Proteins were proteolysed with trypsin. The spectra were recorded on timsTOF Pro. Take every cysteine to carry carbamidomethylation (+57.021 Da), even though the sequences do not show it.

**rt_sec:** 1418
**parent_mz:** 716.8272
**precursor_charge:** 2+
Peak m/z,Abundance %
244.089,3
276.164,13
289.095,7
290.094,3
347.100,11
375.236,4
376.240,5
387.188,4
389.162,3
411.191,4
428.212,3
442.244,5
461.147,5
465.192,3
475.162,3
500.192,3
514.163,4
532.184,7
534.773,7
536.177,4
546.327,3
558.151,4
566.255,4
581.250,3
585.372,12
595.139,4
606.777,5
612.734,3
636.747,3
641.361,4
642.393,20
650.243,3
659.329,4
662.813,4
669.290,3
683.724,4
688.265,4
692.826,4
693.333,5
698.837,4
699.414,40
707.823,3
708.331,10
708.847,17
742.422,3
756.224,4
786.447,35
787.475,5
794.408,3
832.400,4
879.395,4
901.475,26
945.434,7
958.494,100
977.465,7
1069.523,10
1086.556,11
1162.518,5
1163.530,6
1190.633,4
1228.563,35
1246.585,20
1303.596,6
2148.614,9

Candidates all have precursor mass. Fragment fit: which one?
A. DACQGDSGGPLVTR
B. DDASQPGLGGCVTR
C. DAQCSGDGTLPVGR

It's A: DACQGDSGGPLVTR. Totals of matched b and y ions: 13 for A, 2 for B and 5 for C.

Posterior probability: 0.99
Marked peaks:
mz,ion
276.164,y(2)
375.236,y(3)
585.372,y(5)
642.393,y(6)
699.414,y(7)
786.447,y(8)
901.475,y(9)
958.494,y(10)
1086.556,y(11)
1246.585,y(12)
347.100,b(3)
475.162,b(4)
532.184,b(5)
1069.523,y(11)-17
534.773,y(11)-18^2
1228.563,y(12)-18
707.823,precursor-18^2
289.095,int. CQ
461.147,int. CQGD